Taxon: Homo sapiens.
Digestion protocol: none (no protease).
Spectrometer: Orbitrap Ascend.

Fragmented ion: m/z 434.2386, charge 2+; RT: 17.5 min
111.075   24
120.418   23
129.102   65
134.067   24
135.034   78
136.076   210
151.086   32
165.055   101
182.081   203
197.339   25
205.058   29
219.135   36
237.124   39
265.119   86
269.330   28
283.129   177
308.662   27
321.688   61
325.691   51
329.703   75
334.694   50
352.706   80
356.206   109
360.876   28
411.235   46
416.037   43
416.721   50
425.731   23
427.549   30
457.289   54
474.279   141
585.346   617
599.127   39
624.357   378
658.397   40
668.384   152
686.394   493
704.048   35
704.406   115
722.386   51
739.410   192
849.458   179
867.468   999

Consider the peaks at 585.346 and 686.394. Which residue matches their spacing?
The match is threonine (T): gap 101.048, residue mass 101.048.

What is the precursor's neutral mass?
The calculation (m/z − 1.00728) × 2 returns 866.463 Da.

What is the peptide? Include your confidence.
GAARTKTY (prob. 0.99)

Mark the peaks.
y1 at 182.081 | y2 at 283.129 | y5^2+ at 334.694 | y6 at 739.410 | b4 at 356.206 | b6 at 585.346 | b7 at 686.394 | y2-H2O at 265.119 | y6-NH3 at 722.386 | a7 at 658.397 | prec at 867.468 | int ARTK at 457.289 | immonium Y at 136.076

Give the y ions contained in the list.
y1, y2, y5 and y6.

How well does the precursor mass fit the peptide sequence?
Since the calculated m/z is 434.2378, the error works out to +1.9 ppm.

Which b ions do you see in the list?
b4, b6 and b7.

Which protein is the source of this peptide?
PRELI domain containing protein 3B (PRELID3B, Q9Y3B1), residues 70 to 77.